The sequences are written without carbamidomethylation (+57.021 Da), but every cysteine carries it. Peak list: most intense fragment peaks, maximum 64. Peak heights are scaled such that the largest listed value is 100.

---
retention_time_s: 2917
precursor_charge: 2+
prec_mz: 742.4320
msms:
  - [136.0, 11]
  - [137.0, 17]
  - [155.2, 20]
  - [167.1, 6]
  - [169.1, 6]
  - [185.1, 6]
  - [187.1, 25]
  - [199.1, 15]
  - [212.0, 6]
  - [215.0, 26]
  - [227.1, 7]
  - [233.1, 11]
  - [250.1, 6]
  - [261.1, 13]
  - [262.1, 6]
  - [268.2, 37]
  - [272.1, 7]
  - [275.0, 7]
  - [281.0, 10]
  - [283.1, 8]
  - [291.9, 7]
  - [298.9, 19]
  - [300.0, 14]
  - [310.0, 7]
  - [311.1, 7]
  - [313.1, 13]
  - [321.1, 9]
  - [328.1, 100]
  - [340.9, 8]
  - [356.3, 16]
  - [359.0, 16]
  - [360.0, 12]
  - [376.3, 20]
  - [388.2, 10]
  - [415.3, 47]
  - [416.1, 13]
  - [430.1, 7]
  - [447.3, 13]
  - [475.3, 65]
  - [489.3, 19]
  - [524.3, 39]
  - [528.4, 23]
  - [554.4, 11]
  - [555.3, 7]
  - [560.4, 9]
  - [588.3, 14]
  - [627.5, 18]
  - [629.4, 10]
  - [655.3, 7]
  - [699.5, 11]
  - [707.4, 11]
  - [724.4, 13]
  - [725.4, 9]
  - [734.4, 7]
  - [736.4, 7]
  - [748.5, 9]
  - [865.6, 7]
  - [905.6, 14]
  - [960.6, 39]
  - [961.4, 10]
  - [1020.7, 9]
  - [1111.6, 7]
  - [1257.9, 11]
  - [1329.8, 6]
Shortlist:
- ILELLR[+10.0083]PDPNTGK[+8.0142], high, 99%
Modifications: a heavy SILAC label on R6 and a heavy SILAC label on K13
Molecular formula: C53[13C]12H112N12[15N]6O20
Precursor error: -2.1 ppm
Matched intensity: 34%
Bond coverage: 7 of 12
Taxon: Homo sapiens
Order not fixed by the main ion series: L4-R6, P7-D8, P9-N10
Ions assigned:
m/z 328.1: a(3)
m/z 524.3: y(5)
m/z 960.6: b(8)
m/z 155.2: y(1)
m/z 137.0: y(1)-18
m/z 356.3: b(3)
m/z 199.1: a(2)
m/z 313.1: y(3)
m/z 554.4: a(5)
m/z 961.4: b(8) M+1
m/z 629.4: y(11)(2+)
m/z 748.5: b(6)
m/z 736.4: y(7)
m/z 1111.6: y(10)-17
m/z 227.1: b(2)
m/z 212.0: y(2)
m/z 1329.8: b(12)

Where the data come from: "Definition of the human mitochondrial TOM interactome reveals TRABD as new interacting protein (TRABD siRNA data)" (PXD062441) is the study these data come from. Species of origin: Homo sapiens. Experimental condition: strain: HEK293 Flp-In T-REx; material: whole cell lysate; medium: SILAC DMEM high glucose with 10% dialyzed FBS; time: 72 h after siRNA transfection; silac mix: TRABD siRNA versus non-targeting siRNA. Enzyme: trypsin. Fragmentation by HCD; spectra measured on Orbitrap Ascend. Fragment tolerance: 0.5 m/z.